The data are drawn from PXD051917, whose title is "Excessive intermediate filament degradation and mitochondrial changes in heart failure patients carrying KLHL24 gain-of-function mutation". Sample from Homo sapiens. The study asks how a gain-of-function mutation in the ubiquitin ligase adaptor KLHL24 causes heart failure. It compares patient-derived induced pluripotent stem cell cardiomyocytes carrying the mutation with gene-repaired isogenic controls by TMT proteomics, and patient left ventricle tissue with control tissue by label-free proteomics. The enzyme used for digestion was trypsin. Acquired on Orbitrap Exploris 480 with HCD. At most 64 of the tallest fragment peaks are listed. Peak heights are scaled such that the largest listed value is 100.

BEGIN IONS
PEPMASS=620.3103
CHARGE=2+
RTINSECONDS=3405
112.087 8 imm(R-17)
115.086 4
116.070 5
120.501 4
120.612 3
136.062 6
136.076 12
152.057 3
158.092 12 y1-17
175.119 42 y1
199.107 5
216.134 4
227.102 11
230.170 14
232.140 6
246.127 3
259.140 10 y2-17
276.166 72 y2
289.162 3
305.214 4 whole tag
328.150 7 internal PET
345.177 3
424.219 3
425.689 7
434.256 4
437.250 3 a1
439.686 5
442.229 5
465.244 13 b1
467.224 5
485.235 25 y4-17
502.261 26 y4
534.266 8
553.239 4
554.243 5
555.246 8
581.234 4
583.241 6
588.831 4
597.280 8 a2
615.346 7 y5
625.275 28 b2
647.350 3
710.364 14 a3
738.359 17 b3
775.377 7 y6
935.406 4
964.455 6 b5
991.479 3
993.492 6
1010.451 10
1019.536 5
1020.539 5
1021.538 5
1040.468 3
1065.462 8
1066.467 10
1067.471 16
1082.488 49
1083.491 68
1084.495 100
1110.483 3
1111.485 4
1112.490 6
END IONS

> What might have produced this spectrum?
(+304.21)-C(+57.02)C(+57.02)IPETR (very high)

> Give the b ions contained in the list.
b1, b2, b3 and b5.

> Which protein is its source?
Neurolysin, mitochondrial (NLN, Q9BYT8), residues 255 to 261.

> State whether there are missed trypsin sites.
No site was missed.